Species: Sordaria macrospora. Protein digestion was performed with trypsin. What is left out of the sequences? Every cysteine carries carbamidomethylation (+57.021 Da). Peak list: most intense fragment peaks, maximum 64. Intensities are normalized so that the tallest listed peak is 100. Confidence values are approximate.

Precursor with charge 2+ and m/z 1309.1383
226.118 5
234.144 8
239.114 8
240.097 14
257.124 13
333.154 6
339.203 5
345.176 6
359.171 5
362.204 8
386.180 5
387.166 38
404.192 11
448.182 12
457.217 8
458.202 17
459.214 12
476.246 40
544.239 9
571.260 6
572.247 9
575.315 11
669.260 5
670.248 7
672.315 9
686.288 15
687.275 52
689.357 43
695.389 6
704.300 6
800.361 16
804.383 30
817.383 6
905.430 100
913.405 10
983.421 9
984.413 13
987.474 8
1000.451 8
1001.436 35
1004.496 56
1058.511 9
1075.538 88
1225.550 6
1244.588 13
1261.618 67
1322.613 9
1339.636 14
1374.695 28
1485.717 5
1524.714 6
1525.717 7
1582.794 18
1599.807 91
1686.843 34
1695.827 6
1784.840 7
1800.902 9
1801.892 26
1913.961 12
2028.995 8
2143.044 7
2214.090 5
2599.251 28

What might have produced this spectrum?
QQFANDLNSPQLWAVTDNVNQSK
Match confidence: high, 99%

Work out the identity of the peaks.
234.144 = y2, 362.204 = y3, 476.246 = y4, 575.315 = y5, 689.357 = y6, 804.383 = y7, 905.430 = y8, 1004.496 = y9, 1075.538 = y10, 1261.618 = y11, 1374.695 = y12, 1599.807 = y14, 1686.843 = y15, 1800.902 = y16, 1913.961 = y17, 2028.995 = y18, 2143.044 = y19, 2214.090 = y20, 257.124 = b2, 404.192 = b3, 704.300 = b6, 817.383 = b7, 345.176 = y3-17, 459.214 = y4-17, 987.474 = y9-17, 1058.511 = y10-17, 1244.588 = y11-17, 1582.794 = y14-17, 239.114 = b2-18, 240.097 = b2-17, 386.180 = b3-18, 387.166 = b3-17, 457.217 = b4-18, 458.202 = b4-17, 571.260 = b5-18, 572.247 = b5-17, 686.288 = b6-18, 687.275 = b6-17, 800.361 = b7-17, 1000.451 = b9-18, 1001.436 = b9-17, 1225.550 = b11-18, 1339.636 = b12-17, 1524.714 = b13-18, 1525.717 = b13-17, 226.118 = internal PQ, 333.154 = internal FAN, 339.203 = internal PQL, 448.182 = internal FAND, 695.389 = internal PQLWAV

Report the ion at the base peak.
For m/z 905.430, the assignment is y8: the last 8 residues (TDNVNQSK), charge 1+.